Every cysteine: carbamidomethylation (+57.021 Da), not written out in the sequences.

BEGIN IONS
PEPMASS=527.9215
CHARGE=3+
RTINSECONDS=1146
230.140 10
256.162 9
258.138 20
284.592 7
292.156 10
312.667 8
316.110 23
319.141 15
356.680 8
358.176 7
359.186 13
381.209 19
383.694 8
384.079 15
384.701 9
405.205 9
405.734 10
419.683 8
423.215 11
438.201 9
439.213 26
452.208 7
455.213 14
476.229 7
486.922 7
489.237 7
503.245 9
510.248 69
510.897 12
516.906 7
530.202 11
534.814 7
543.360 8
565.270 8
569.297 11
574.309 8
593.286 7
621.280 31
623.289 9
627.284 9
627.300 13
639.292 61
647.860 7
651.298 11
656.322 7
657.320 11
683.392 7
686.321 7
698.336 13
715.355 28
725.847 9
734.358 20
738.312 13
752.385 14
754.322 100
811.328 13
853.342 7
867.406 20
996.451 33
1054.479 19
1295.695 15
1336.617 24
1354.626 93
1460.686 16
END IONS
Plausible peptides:
1. NLTKEEIDEAYEK - confident
PTMs: none; Calculated monoisotopic mass: 1580.7570 Da; Error: -9.0 ppm; Share of listed intensity explained: 58%; Bond coverage: 9 of 12
What each peak is: [(754.322, "y6"), (1354.626, "y11"), (510.248, "y4"), (639.292, "y5"), (996.451, "y8"), (621.280, "y5-18"), (715.355, "b6"), (439.213, "y3"), (1336.617, "y11-18"), (316.110, "DEA internal"), (734.358, "y12^2"), (258.138, "y2-18"), (867.406, "y7"), (1054.479, "b9-18"), (698.336, "b6-17"), (627.300, "y10^2"), (569.297, "b5-17"), (725.847, "y12-17^2"), (358.176, "b6^2")]

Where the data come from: Protein cleavage by trypsin.